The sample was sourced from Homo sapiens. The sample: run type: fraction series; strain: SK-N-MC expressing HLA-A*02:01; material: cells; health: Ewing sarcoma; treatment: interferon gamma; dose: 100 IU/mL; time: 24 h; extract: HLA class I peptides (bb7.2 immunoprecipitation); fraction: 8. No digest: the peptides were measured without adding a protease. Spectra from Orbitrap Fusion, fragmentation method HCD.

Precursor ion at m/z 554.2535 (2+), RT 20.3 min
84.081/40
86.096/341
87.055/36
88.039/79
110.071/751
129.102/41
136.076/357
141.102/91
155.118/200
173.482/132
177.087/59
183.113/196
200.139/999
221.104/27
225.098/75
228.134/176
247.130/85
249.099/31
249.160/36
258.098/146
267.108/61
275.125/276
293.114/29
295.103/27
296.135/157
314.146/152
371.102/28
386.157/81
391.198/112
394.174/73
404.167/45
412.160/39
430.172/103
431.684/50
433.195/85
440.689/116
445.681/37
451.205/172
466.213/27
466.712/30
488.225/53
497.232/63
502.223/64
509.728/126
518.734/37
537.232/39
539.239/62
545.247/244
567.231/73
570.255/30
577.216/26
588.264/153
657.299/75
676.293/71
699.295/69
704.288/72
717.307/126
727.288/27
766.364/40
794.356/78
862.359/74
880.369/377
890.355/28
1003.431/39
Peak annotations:
  177.087 y_2
  314.146 y_3
  451.205 y_4
  588.264 y_5
  717.307 y_6
  880.369 y_7
  440.689 y_7++
  497.232 y_8++
  228.134 b_2
  391.198 b_3
  657.299 b_5
  794.356 b_6
  466.213 b_7++
  509.728 b_8++
  296.135 y_3-H2O
  433.195 y_4-H2O
  570.255 y_5-H2O
  699.295 y_6-H2O
  862.359 y_7-H2O
  431.684 y_7-H2O++
  488.225 y_8-H2O++
  87.055 a_1
  200.139 a_2
  766.364 a_6
  545.247 p-H2O++
  225.098 internal HS
  247.130 internal HH-CO
  249.099 internal EH-H2O
  267.108 internal EH
  275.125 internal HH
  293.114 internal YE
  386.157 internal EHH-H2O
  404.167 internal EHH
  412.160 internal YEH-H2O
  430.172 internal YEH
  567.231 internal YEHH
  86.096 imm. L/I
  110.071 imm. H
  136.076 imm. Y
  466.712 b_7++ isotope
Candidates, best first: {"NLYEHHHSA": 0.99}
PTMs: none | Formula: C48H66N16O15 | Explained intensity: 79% | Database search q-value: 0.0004 | Organism: Homo sapiens | Neutral mass: 1106.492 Da | Order not fixed by the main ion series: none